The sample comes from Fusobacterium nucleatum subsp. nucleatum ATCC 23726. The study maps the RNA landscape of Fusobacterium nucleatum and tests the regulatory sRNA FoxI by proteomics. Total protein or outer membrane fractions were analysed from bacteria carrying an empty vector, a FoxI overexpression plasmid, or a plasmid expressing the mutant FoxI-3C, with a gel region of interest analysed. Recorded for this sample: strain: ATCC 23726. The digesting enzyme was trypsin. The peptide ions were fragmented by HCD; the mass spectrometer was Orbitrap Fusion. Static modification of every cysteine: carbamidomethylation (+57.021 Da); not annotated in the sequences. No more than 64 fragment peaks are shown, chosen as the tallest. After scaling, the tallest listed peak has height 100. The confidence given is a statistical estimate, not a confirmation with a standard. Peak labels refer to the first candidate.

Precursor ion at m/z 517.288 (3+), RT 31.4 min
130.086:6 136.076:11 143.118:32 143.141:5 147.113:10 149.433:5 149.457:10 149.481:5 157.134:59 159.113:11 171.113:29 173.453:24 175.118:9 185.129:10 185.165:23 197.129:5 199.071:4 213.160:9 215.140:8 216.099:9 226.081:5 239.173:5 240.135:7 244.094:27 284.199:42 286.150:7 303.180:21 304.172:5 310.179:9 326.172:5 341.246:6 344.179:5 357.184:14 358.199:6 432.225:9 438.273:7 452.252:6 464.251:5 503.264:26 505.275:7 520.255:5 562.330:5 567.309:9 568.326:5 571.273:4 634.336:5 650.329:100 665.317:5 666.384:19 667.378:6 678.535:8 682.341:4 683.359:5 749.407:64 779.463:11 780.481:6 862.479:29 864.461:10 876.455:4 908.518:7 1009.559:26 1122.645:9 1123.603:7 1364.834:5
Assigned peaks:
130.086 y(1)-NH3+
136.076 imm. Y
147.113 y(1)+
157.134 a(2)+
185.129 b(2)+
310.179 y(2)+
438.273 y(3)+
505.275 y(8)++
567.309 y(4)+
666.384 y(5)+
683.359 y(11)++
779.463 y(6)+
908.518 y(7)+
1009.559 y(8)+
1122.645 y(9)+
Candidates: {"AINEITEIVEKYK": "tentative, 50%", "ALNEITEIVEKYK": "tentative, 50%"}
The sequence fits with Ile and with Leu.
Probably co-isolated: GILVFAEQR, 2+, precursor 516.80. Ions: b(2)+ 171.113, y(1)+ 175.118, b(3)+ 284.199, y(2)+ 303.180, y(3)+ 432.225, y(5)+ 650.329, y(7)+ 862.479